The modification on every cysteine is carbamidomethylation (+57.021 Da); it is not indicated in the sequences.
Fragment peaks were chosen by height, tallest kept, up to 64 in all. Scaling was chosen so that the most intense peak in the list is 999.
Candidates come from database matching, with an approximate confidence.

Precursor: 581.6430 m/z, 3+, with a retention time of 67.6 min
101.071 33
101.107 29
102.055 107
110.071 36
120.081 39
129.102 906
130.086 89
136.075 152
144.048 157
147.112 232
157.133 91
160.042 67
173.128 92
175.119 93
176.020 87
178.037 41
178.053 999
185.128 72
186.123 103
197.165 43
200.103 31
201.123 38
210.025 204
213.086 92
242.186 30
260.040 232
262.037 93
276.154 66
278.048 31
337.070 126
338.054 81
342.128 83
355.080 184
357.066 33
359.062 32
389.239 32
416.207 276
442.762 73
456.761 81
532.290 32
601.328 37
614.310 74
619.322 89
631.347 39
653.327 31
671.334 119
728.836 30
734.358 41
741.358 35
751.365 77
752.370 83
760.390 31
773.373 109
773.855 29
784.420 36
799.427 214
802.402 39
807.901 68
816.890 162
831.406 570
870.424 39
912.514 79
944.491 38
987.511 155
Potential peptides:
* KIDQEGKIPDETLEK (confidence 0.99)
Modifications: none | Molecular formula: C75H127N19O28 | Calculated monoisotopic mass: 1741.9098 Da | Intensity explained: 45% | Taxon: Homo sapiens
Fragment annotation:
101.071 33 imm(Q)
101.107 29 a(1)
102.055 107 imm(E)
110.071 36 ?
120.081 39 ?
129.102 906 y(1)-H2O
130.086 89 y(1)-NH3
136.075 152 ?
144.048 157 ?
147.112 232 y(1)
157.133 91 ?
160.042 67 ?
173.128 92 ?
175.119 93 ?
176.020 87 ?
178.037 41 ?
178.053 999 ?
185.128 72 ?
186.123 103 ?
197.165 43 ?
200.103 31 ?
201.123 38 ?
210.025 204 ?
213.086 92 ?
242.186 30 b(2)
260.040 232 ?
262.037 93 ?
276.154 66 y(2)
278.048 31 ?
337.070 126 ?
338.054 81 ?
342.128 83 PDE internal
355.080 184 ?
357.066 33 ?
359.062 32 ?
389.239 32 y(3)
416.207 276 y(7)++
442.762 73 ?
456.761 81 b(8)++
532.290 32 ?
601.328 37 y(5)-H2O
614.310 74 b(5)
619.322 89 y(5)
631.347 39 ?
653.327 31 b(6)-H2O
671.334 119 b(6)
728.836 30 ?
734.358 41 y(6)
741.358 35 ?
751.365 77 y(13)++
752.370 83 ?
760.390 31 ?
773.373 109 ?
773.855 29 ?
784.420 36 ?
799.427 214 b(7)
802.402 39 ?
807.901 68 y(14)++
816.890 162 ?
831.406 570 y(7)
870.424 39 ?
912.514 79 b(8)
944.491 38 y(8)
987.511 155 ?

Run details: Species listed for the study: Homo sapiens and Mus musculus. Conditions of this sample: material: iPSC-derived cardiomyocytes; time: day 105 of differentiation; extract: mitochondria-enriched protein extract. Enzyme used for proteolysis: trypsin. The data come from Q Exactive.